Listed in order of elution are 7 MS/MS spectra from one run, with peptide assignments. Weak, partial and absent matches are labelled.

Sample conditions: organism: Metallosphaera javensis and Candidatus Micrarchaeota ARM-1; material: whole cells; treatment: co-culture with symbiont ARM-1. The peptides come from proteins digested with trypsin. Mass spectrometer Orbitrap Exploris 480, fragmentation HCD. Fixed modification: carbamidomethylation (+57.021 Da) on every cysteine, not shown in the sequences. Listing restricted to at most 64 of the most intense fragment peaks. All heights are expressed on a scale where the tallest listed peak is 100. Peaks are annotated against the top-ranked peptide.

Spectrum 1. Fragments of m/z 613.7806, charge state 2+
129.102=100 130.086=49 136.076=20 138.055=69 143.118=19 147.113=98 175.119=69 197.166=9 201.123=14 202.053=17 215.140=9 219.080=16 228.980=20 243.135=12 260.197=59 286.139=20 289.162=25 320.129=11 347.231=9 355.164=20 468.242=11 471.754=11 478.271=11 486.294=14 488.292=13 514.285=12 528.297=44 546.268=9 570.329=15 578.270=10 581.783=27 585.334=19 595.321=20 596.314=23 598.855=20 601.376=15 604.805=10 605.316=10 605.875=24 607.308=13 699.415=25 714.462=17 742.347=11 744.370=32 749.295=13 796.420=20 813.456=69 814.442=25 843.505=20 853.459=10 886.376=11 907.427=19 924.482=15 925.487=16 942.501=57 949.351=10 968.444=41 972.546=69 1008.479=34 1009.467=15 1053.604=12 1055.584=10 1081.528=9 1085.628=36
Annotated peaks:
147.113,y1 +K
260.197,y2 +I
347.231,y3 +S
478.271,y4 +M
607.308,y5 +E
744.370,y6 +H
907.427,y7 +Y
1008.479,y8 +T
578.270,y9²⁺ +M[+15.9949]
219.080,b2 +AM[+15.9949]
320.129,b3 +T
749.295,b6 +YHE
129.102,y1-H2O
130.086,y1-NH3
546.268,y9-CH4SO²⁺
949.351,b8-H2O
581.783,p-CH4SO²⁺
136.076,imm(Y)
Candidate: AM[+15.9949]TYHEMSIK [very high]
Error: -0.4 ppm
Stretches of unproven order: none

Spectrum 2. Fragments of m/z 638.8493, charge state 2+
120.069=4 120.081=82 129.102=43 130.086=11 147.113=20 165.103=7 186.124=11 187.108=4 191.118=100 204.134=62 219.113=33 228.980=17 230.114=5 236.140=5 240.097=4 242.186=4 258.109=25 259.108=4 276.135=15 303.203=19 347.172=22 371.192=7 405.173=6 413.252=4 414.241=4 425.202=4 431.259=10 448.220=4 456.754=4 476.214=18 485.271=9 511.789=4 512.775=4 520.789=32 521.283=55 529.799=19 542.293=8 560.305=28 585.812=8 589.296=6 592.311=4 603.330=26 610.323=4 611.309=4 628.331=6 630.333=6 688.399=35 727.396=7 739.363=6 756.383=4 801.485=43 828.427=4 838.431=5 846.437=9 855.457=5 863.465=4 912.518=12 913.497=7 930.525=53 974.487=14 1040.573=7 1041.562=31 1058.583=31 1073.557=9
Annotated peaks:
147.113,y1 +K
204.134,y2 +G
303.203,y3 +V
431.259,y4 +Q
560.305,y5 +E
688.399,y6 +K
801.485,y7 +L
930.525,y8 +E
1058.583,y9 +Q
529.799,y9²⁺
603.330,y10²⁺ +F
219.113,b2 +AF
347.172,b3 +Q
476.214,b4 +E
589.296,b5 +L
846.437,b7 +KE
974.487,b8 +Q
1073.557,b9 +V
129.102,y1-H2O
130.086,y1-NH3
186.124,y2-H2O
187.108,y2-NH3
413.252,y4-H2O
542.293,y5-H2O
912.518,y8-H2O
913.497,y8-NH3
1040.573,y9-H2O
1041.562,y9-NH3
520.789,y9-H2O²⁺
521.283,y9-NH3²⁺
828.427,b7-H2O
191.118,a2
448.220,a4
630.333,p-NH3²⁺
230.114,int QE-CO
240.097,int QE-H2O
242.186,int LK
258.109,int QE
276.135,int FQ
371.192,int QEL
405.173,int FQE
485.271,int KEQV
120.081,imm(F)
Candidate: AFQELKEQVGK [very high]
Error: +1.4 ppm
Stretches of unproven order: none

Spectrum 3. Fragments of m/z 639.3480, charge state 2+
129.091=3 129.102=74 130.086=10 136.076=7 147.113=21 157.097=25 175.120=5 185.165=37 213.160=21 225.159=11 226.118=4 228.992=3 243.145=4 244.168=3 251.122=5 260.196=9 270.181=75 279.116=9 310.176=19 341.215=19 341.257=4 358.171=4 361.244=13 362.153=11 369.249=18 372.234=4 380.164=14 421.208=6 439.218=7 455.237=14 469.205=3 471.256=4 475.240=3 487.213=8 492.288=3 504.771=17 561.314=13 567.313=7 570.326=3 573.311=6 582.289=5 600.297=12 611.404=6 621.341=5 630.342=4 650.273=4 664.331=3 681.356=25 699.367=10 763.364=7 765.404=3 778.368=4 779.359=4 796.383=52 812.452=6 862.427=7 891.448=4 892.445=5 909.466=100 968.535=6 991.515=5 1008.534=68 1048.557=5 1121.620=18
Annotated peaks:
147.113,y1 +K
372.234,y4 +PAG
765.404,y7 +VFM[+15.9949]
1121.620,y10 +DKI
561.314,y10²⁺
157.097,b2 +VG
130.086,y1-NH3
129.102,a2
630.342,p-H2O²⁺
Candidate: VGDKIVFM[+15.9949]PAGK [moderate]

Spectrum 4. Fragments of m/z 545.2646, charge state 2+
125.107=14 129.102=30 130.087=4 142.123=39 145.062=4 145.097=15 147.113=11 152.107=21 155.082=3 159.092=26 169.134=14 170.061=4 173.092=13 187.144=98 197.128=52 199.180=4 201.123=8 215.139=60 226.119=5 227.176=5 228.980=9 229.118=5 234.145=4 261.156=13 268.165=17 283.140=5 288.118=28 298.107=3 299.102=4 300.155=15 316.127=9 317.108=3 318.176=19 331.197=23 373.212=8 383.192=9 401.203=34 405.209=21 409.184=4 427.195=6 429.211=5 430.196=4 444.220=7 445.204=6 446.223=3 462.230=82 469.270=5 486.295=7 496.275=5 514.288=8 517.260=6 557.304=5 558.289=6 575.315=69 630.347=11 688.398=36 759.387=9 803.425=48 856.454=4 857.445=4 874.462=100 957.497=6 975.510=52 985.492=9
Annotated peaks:
147.113,y1 +K
234.145,y2 +S
331.197,y3 +P
446.223,y4 +D
517.260,y5 +A
630.347,y6 +L
759.387,y7 +E
145.062,b2 +GS
129.102,y1-H2O
130.087,y1-NH3
159.092,imm(W)
Candidate: GSWELADPSK [high]
Error: +0.7 ppm
Stretches of unproven order: G1-S2

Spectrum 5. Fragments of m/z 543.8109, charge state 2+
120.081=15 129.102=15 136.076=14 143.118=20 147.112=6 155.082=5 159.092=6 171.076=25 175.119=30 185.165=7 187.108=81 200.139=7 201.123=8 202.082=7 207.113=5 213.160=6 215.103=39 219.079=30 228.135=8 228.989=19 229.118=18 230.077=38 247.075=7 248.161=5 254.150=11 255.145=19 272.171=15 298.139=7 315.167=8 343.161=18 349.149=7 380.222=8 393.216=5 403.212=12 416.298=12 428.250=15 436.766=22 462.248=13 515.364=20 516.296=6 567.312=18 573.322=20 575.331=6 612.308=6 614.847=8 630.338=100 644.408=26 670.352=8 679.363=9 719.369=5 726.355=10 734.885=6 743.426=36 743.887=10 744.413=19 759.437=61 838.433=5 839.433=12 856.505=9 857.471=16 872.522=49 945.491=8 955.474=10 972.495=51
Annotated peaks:
175.119,y1 +R
416.298,y3 +IK
515.364,y4 +V
644.408,y5 +E
759.437,y6 +D
380.222,y6²⁺
872.522,y7 +L
436.766,y7²⁺
215.103,b2 +DV
428.250,y7-NH3²⁺
187.108,a2
Candidate: DVLDEVIKR [very high]
Error: -0.8 ppm
Stretches of unproven order: D1-V2, I7-K8

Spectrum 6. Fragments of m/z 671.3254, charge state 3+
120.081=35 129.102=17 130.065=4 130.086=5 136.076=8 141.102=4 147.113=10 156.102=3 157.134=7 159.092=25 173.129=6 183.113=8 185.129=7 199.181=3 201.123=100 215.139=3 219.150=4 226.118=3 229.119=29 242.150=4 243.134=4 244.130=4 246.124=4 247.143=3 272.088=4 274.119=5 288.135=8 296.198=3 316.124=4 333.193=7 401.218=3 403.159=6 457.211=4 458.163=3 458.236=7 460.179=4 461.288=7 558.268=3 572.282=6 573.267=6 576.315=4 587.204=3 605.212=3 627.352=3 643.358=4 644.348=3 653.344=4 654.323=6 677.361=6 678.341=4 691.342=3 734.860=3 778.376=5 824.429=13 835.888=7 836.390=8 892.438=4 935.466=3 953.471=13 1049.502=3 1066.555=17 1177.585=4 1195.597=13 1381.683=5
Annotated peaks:
147.113,y1 +K
333.193,y2 +W
461.288,y3 +K
576.315,y4 +D
677.361,y5 +T
824.429,y6 +F
953.471,y7 +E
1066.555,y8 +L
1195.597,y9 +E
1381.683,y10 +W
691.342,y10²⁺
734.860,y11²⁺ +S
778.376,y12²⁺ +S
835.888,y13²⁺ +D
892.438,y14²⁺ +I
229.119,b2 +DL
129.102,y1-H2O
130.086,y1-NH3
935.466,y7-H2O
1177.585,y9-H2O
201.123,a2
215.139,int EL-CO
243.134,int EL
244.130,int DK
246.124,int SW-CO
274.119,int SW
403.159,int SWE
120.081,imm(F)
159.092,imm(W)
836.390,y13²⁺ iso1
Candidate: DLIDSSWELEFTDKWK [very high]
Error: -1.5 ppm
Stretches of unproven order: D1-L2

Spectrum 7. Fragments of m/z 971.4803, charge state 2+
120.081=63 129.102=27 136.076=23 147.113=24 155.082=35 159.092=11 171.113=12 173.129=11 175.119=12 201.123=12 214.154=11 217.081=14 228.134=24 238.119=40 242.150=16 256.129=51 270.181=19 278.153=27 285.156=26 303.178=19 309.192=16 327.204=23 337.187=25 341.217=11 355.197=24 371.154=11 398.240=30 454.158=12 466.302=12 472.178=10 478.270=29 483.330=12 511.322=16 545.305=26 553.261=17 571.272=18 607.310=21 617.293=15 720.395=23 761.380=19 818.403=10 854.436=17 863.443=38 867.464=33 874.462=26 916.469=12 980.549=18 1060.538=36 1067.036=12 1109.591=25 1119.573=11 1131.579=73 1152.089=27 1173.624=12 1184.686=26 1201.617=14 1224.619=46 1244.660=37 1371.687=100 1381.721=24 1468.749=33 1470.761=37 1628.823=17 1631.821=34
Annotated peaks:
147.113,y1 +K
278.153,y2 +M
478.270,y4 +TV
1470.761,y12
1628.823,y14 +GT
863.443,y15²⁺ +P
217.081,b2 +TD
371.154,b4 +PG
129.102,y1-H2O
854.436,y15-H2O²⁺
120.081,imm(F)
Candidate: TDPGTIFDELFLDTVMK [high]
Error: +1.0 ppm
Stretches of unproven order: T1-D2, I6-D13, T14-V15
Probably mixed in: LGVQLVGLSVDSIYSHIAWLTDIEQR [z=3] - b2 171.113, y1 175.119, b3 270.181, y2 303.178, b4 398.240, b5 511.322, y4 545.305, y6 761.380, y7 874.462, y8 1060.538, y9 1131.579, y10 1244.660, y11 1381.721, y12 1468.749, y13 1631.821